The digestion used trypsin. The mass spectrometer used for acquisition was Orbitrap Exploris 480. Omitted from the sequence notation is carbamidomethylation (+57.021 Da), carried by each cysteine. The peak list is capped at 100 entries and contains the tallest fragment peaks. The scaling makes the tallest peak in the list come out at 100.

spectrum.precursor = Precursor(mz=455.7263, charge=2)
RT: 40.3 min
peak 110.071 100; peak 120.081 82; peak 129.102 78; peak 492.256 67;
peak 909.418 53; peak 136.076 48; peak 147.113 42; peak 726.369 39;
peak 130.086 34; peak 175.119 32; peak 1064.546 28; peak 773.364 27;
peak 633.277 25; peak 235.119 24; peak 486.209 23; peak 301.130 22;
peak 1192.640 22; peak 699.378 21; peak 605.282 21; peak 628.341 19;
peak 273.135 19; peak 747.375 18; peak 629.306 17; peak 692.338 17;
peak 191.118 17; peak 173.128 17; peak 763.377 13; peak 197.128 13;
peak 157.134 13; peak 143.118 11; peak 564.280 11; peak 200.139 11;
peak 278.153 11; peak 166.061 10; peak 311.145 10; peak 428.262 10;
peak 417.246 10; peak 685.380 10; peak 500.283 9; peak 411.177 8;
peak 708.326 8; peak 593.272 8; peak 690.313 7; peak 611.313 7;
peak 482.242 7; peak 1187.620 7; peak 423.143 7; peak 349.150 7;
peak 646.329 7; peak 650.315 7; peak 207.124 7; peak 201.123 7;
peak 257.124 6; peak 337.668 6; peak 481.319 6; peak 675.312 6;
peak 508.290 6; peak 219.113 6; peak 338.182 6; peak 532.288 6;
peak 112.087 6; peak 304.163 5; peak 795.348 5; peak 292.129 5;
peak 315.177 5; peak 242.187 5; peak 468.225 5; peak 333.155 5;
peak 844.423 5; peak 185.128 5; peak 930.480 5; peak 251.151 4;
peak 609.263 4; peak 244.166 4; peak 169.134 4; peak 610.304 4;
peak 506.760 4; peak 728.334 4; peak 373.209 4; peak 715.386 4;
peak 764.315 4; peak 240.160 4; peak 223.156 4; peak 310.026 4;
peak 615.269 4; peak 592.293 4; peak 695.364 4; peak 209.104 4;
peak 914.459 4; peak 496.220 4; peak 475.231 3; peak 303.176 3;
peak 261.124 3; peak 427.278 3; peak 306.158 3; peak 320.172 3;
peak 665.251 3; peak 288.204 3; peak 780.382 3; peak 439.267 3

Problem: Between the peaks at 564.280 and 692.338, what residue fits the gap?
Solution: The spacing of 128.058 matches glutamine (Q), whose residue mass is 128.059.

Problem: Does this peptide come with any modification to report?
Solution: Yes: oxidation on M4.

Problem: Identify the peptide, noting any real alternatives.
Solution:
  FAQM(ox)IER (confidence 0.99)

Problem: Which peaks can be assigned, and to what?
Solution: 112.09 R-NH3 immonium, 120.08 F immonium, 175.12 y1, 191.12 a2, 219.11 b2, 304.16 y2, 337.67 y5-H2O++, 417.25 y3, 500.28 y4-CH4SO, 564.28 y4, 628.34 y5-CH4SO, 675.31 y5-NH3, 692.34 y5, 699.38 y6-CH4SO, 763.38 y6
Looks chimeric with: HYQGFMK (2+), giving 147.11 y1, 278.15 y2, 301.13 b2, 482.24 y4, 486.21 b4, 610.30 y5, 633.28 b5, 764.32 b6, 773.36 y6